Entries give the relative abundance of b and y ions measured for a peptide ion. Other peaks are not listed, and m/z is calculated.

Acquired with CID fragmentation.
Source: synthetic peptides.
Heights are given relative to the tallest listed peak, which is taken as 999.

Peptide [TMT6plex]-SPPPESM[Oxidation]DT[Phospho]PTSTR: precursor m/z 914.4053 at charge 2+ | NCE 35
(1511.6084 220) y13+
(1414.5555 100) y12+
(1317.5028 30) y11+
(1267.5115 20) b9+
(1091.4075 50) y9+
(1086.4974 190) b8+
(1004.3754 20) y8+
(971.4705 10) b7+
(857.3400 240) y7+
(824.4351 170) b6+
(756.3078 519) y13++
(742.3131 110) y6+
(737.4031 200) b5+
(707.7814 260) y12++
(659.2551 20) y11++
(610.7287 20) y10++
(561.2991 999) y5+
(546.2074 10) y9++
(464.2463 20) y4+
(414.2550 20) b2+
(363.1987 60) y3+
(317.2022 260) b1+
(276.1666 20) y2+

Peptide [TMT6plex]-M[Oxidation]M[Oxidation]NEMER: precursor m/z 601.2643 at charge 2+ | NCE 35
(1027.4095 629) b6+
(898.3670 250) b5+
(825.3229 250) y6+
(767.3265 390) b4+
(678.2875 70) y5+
(638.2839 50) b3+
(564.2446 90) y4+
(524.2410 999) b2+
(435.2020 589) y3+
(413.1651 50) y6++
(377.2056 190) b1+
(304.1616 110) y2+
(282.6259 20) y4++
(175.1190 250) y1+

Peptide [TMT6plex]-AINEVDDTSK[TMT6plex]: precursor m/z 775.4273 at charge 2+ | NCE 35
(1249.6473 320) y9+
(1174.5789 70) b9+
(1136.5632 250) y8+
(1087.5469 80) b8+
(1022.5203 120) y7+
(986.4992 889) b7+
(893.4777 230) y6+
(871.4723 559) b6+
(794.4093 370) y5+
(756.4453 350) b5+
(679.3824 649) y4+
(657.3769 350) b4+
(564.3555 999) y3+
(528.3343 100) b3+
(463.3078 140) y2+
(414.2914 170) b2+
(376.2757 130) y1+
(301.2073 370) b1+

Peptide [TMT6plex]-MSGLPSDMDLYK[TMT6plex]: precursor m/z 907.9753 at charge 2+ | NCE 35
(1454.7399 150) y11+
(1439.6748 100) b11+
(1367.7078 90) y10+
(1310.6864 50) y9+
(1276.6115 90) b10+
(1197.6023 999) y8+
(1163.5275 500) b9+
(1100.5496 70) y7+
(1048.5005 50) b8+
(1013.5175 60) y6+
(917.4600 350) b7+
(898.4905 400) y5+
(802.4330 70) b6+
(767.4501 80) y4+
(715.4010 20) b5+
(655.8468 10) y9++
(652.4232 709) y3+
(618.3483 679) b4+
(599.3048 10) y8++
(539.3391 150) y2+
(505.2642 470) b3+
(448.2427 150) b2+
(376.2757 210) y1+
(361.2107 120) b1+

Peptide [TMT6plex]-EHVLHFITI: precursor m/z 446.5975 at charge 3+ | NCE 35
(708.4242 10) b4+
(603.8453 470) b8++
(595.3401 280) b3+
(553.3214 999) b7++
(496.7794 370) b6++
(423.2452 80) b5++
(421.7604 10) y7++
(298.1737 10) b3++
(248.6395 10) b2++
(233.1496 190) y2+
(132.1019 20) y1+

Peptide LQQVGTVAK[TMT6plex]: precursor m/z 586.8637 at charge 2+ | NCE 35
(931.5774 170) y7+
(803.5188 220) y6+
(797.4516 160) b8+
(726.4145 460) b7+
(704.4504 340) y5+
(647.4290 120) y4+
(627.3461 140) b6+
(546.3813 260) y3+
(530.3217 80) y8++
(526.2984 90) b5+
(469.2769 340) b4+
(466.2923 240) y7++
(447.3128 999) y2+
(402.2631 40) y6++
(376.2757 490) y1+
(370.2085 110) b3+
(352.7289 30) y5++
(242.1499 70) b2+

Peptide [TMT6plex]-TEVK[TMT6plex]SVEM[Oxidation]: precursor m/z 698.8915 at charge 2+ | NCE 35
(1231.7299 20) b7+
(1102.6873 30) b6+
(1066.5652 20) y7+
(1003.6188 20) b5+
(937.5226 60) y6+
(916.5868 20) b4+
(838.4542 40) y5+
(616.3685 999) b7++
(559.3289 40) b3+
(551.8472 200) b6++
(533.7863 20) y7++
(502.3130 80) b5++
(460.2605 90) b2+
(458.7970 110) b4++
(331.2179 30) b1+

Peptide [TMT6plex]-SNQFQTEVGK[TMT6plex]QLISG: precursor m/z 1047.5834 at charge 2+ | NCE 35
(1777.9646 20) y14+
(1663.9216 20) y13+
(1577.8688 20) b10+
(1535.8630 40) y12+
(1388.7947 50) y11+
(1260.7361 100) y10+
(1220.6108 30) b9+
(1163.5895 160) b8+
(1159.6884 70) y9+
(1064.5210 150) b7+
(1030.6458 180) y8+
(1010.0674 380) b14++
(966.5514 999) b13++
(935.4784 70) b6+
(931.5774 230) y7+
(910.0093 949) b12++
(889.4859 20) y14++
(874.5559 50) y6+
(853.4673 659) b11++
(834.4307 110) b5+
(789.4380 230) b10++
(768.4352 10) y12++
(706.3721 80) b4+
(559.3038 80) b3+
(431.2452 40) b2+
(317.2022 10) b1+

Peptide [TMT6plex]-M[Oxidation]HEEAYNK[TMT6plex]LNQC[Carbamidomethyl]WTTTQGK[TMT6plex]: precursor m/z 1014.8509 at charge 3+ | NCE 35
(1452.7103 250) y10+
(1338.6674 187) y9+
(1334.1384 375) b18++
(1333.6735 250) y18++
(1305.6277 250) b17++
(1265.1440 187) y17++
(1241.5984 62) b16++
(1210.6088 250) y8+
(1200.6227 500) y16++
(1140.5508 62) b14++
(1136.1014 187) y15++
(1100.5829 250) y14++
(1090.0269 187) b13++
(1050.5781 250) y7+
(1019.0512 125) y13++
(996.9872 999) b12++
(962.0298 562) y12++
(916.9719 250) b11++
(864.4988 375) y6+
(852.9426 250) b10++
(843.3868 250) b5+
(795.9211 125) b9++
(772.3497 187) b4+
(763.4511 562) y5+
(739.3792 187) b8++
(662.4034 250) y4+
(643.3071 125) b3+
(561.3558 187) y3+
(433.2972 250) y2+
(377.2056 125) b1+
(376.2757 187) y1+

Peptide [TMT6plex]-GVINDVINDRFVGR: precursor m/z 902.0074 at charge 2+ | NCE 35
(1628.8958 70) b13+
(1571.8743 20) b12+
(1472.8059 10) b11+
(1417.7546 20) y12+
(1325.7374 50) b10+
(1304.6705 10) y11+
(1190.6277 20) y10+
(1169.6364 839) b9+
(1075.6007 420) y9+
(1054.6094 80) b8+
(976.5323 20) y8+
(940.5665 90) b7+
(863.4482 160) y7+
(827.4824 80) b6+
(814.9515 160) b13++
(786.4408 40) b12++
(758.9152 30) y13++
(749.4053 20) y6+
(736.9066 20) b11++
(728.4140 999) b5+
(709.3810 30) y12++
(663.3724 30) b10++
(634.3784 559) y5+
(613.3871 90) b4+
(538.3040 50) y9++
(499.3441 60) b3+
(478.2773 310) y4+
(386.2601 70) b2+
(331.2088 10) y3+
(287.1917 30) b1+

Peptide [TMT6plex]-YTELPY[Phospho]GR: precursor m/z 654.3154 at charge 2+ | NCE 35
(1133.5117 130) b7+
(1076.4904 50) b6+
(915.3972 420) y7+
(833.4606 30) b5+
(814.3495 10) y6+
(736.4079 889) b4+
(685.3069 799) y5+
(623.3238 999) b3+
(572.2228 559) y4+
(494.2812 140) b2+
(475.1701 50) y3+
(393.2336 220) b1+
(232.1404 20) y2+

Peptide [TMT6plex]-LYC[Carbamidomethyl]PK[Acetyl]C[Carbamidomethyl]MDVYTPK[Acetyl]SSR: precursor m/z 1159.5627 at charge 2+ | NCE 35
(1975.8711 230) y15+
(1969.9424 10) b13+
(1812.8077 260) y14+
(1702.7841 180) b11+
(1652.7771 759) y13+
(1601.7363 200) b10+
(1555.7244 50) y12+
(1438.6730 210) b9+
(1385.6188 280) y11+
(1339.6046 859) b8+
(1225.5881 160) y10+
(1224.5776 80) b7+
(1094.5476 400) y9+
(1093.5372 180) b6+
(1072.5068 20) b15++
(1028.9908 30) b14++
(988.4391 50) y15++
(985.4748 30) b13++
(979.5208 999) y8+
(933.5065 170) b5+
(900.4221 40) b12++
(880.4523 260) y7+
(851.8956 10) b11++
(826.8922 40) y13++
(801.3718 20) b10++
(763.4010 20) b4+
(717.3890 150) y6+
(666.3483 340) b3+
(616.3413 330) y5+
(613.2977 20) y10++
(519.2885 10) y4+
(506.3176 210) b2+
(349.1830 10) y3+
(343.2543 70) b1+

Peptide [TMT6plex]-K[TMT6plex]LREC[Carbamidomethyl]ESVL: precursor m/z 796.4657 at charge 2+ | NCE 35
(1361.7611 42) b7+
(1274.7291 42) b6+
(1005.5034 270) y8+
(985.6559 52) b4+
(892.4193 135) y7+
(856.6133 52) b3+
(730.9184 999) b8++
(700.5121 166) b2+
(681.3842 968) b7++
(637.8682 884) b6++
(607.2756 21) y5+
(587.4281 260) b1+
(573.3469 73) b5++
(503.2553 42) y8++
(493.3316 270) b4++

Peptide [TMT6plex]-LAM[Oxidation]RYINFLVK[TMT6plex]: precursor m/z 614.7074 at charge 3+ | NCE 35
(1125.6869 30) y7+
(1107.6182 10) b7+
(993.5753 10) b6+
(962.6236 10) y6+
(849.5396 70) y5+
(750.4339 999) y10++
(735.4966 90) y4+
(733.9232 140) b10++
(714.9153 30) y9++
(684.3890 210) b9++
(641.3976 30) y8++
(627.8469 80) b8++
(588.4282 240) y3+
(563.3471 30) y7++
(561.3268 30) b3+
(554.3127 120) b7++
(497.2913 70) b6++
(481.8155 10) y6++
(475.3441 350) y2+
(440.7492 20) b5++
(425.2734 30) y5++
(414.2914 20) b2+
(376.2757 270) y1+
(368.2520 20) y4++
(359.2176 70) b4++
(343.2543 330) b1+